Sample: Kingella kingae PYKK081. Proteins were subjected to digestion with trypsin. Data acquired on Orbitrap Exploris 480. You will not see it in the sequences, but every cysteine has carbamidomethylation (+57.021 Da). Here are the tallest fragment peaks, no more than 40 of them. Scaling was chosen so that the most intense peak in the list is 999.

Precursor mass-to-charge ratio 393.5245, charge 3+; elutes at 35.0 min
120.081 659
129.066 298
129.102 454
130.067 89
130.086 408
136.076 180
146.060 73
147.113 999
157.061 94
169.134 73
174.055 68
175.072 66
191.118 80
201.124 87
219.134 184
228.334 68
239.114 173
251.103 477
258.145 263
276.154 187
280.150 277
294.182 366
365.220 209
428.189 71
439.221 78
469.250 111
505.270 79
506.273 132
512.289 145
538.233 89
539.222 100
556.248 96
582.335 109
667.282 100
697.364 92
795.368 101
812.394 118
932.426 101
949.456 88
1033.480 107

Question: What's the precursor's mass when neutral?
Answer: The neutral mass is 1177.552 Da, from (m/z − 1.00728) × 3.

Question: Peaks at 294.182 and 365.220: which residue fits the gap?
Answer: Between the peaks lies a gap of 71.038, matching alanine (A), for which the residue mass is 71.037.

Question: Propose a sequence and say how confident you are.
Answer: {"GATHDGQFAFK": 0.99}

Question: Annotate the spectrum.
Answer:
m/z 147.113: y1
m/z 294.182: y2
m/z 365.220: y3
m/z 512.289: y4
m/z 697.364: y6
m/z 812.394: y7
m/z 949.456: y8
m/z 129.066: b2
m/z 539.222: b6
m/z 667.282: b7
m/z 129.102: y1-18
m/z 130.086: y1-17
m/z 795.368: y7-17
m/z 932.426: y8-17
m/z 1033.480: y9-17
m/z 239.114: int(TH)
m/z 120.081: imm F

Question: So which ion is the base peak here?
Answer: The peak at m/z 147.113 is y1: the last residue (K), charge 1+.

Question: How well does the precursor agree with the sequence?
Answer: That is an error of 0.0 ppm, since the calculated m/z is 393.5245.